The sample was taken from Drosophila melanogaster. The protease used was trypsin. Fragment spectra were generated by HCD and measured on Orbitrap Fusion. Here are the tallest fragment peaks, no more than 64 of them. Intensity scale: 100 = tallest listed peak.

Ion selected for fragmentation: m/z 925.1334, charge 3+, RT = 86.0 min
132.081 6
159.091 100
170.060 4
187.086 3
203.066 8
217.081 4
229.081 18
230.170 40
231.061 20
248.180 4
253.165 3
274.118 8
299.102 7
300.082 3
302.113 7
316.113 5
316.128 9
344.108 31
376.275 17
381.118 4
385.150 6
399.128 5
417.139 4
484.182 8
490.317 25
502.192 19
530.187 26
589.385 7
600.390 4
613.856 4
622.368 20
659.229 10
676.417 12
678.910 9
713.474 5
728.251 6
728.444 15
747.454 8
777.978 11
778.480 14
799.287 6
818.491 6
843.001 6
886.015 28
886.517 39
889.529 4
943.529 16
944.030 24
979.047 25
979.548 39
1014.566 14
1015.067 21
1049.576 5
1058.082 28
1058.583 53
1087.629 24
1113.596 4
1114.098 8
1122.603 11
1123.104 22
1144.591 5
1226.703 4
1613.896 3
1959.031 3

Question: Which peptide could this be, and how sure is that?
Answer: (ac)-ADDWESAADSEVVIRPTAAASVNK(tmt) [99%]

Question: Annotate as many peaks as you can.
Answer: 159.09: immonium W; 203.07: int DS; 217.08: int ES; 229.08: b2+; 230.17: tag ion; 231.06: int DD; 274.12: int DW-CO; 302.11: int DW; 316.11: a3+; 316.13: int WE; 344.11: b3+; 376.28: y1+; 417.14: int DDW; 490.32: y2+; 502.19: a4+; 530.19: b4+; 589.39: y3+; 613.86: y10-NH3++; 622.37: y10++; 659.23: b5+; 676.42: y4+; 678.91: y11++; 728.25: b6-H2O+; 728.44: y12++; 747.45: y5+; 777.98: y13++; 778.48: y13++ M+1; 799.29: b7-H2O+; 818.49: y6+; 886.02: y15++; 886.52: y15++ M+1; 889.53: y7+; 943.53: y16++; 944.03: y16++ M+1; 979.05: y17++; 979.55: y17++ M+1; 1014.57: y18++; 1015.07: y18++ M+1; 1049.58: y19-NH3++; 1058.08: y19++; 1058.58: y19++ M+1; 1087.63: y9+; 1113.60: y20-H2O++; 1114.10: y20-NH3++; 1122.60: y20++; 1123.10: y20++ M+1; 1226.70: y10-NH3+

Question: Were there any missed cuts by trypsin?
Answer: Count: 0.

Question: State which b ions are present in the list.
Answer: b2, b3, b4 and b5.

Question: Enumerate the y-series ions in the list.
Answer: y1, y2, y3, y4, y5, y6, y7, y9, y10, y11, y12, y13, y15, y16, y17, y18, y19 and y20.

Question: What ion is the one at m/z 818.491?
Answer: The m/z 818.491 peak is y6+, meaning the last 6 residues (AASVNK), charge 1+.